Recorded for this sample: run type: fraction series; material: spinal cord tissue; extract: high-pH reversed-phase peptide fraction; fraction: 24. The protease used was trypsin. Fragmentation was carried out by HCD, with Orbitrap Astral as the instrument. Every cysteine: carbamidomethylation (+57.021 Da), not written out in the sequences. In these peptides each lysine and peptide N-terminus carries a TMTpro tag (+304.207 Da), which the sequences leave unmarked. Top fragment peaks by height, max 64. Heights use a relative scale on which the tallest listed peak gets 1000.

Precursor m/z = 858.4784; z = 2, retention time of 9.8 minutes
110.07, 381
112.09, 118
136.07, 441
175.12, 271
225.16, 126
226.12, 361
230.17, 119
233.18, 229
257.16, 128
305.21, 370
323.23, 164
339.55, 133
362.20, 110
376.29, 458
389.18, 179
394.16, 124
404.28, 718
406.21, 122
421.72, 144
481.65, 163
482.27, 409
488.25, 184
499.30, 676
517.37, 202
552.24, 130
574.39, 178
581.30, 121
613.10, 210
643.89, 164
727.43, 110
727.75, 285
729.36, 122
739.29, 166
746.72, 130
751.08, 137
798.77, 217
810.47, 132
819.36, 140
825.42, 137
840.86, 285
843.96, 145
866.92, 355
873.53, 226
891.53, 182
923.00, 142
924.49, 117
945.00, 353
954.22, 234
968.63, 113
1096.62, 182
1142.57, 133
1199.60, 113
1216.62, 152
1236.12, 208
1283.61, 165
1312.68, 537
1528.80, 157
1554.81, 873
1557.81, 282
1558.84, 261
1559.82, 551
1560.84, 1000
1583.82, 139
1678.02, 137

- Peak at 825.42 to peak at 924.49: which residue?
  The two peaks differ by 99.07; this matches valine (V), residue mass 99.07.

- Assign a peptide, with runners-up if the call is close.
  VIGMSVYYPQVR
Match confidence: 99%
Next best: n/a

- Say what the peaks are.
  b1 = 404.28 | y4 = 499.30 | y11 = 1312.68 | a1 = 376.29 | Y immonium = 136.07 | y4-NH3 = 482.27 | whole tag = 305.21 | y1 = 175.12 | b6-H2O = 873.53 | b2 = 517.37 | int(YPQV) = 488.25 | b6 = 891.53 | int(YPQ) = 389.18 | b3 = 574.39 | y6 = 825.42 | y9 = 1142.57 | int(YYPQ) = 552.24 | y2-NH3 = 257.16 | R-NH3 immonium = 112.09 | y7 = 924.49 | y10 = 1199.60

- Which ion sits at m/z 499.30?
  m/z 499.30, ion y4, the last 4 residues (PQVR), charge 1+.

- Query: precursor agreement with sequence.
  The theoretical value, m/z 858.4773, yields a relative error of +1.2 ppm.

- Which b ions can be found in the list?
  b1, b2, b3 and b6.

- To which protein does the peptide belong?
  Protein furry homolog-like (FRYL, O94915), residues 501 to 512.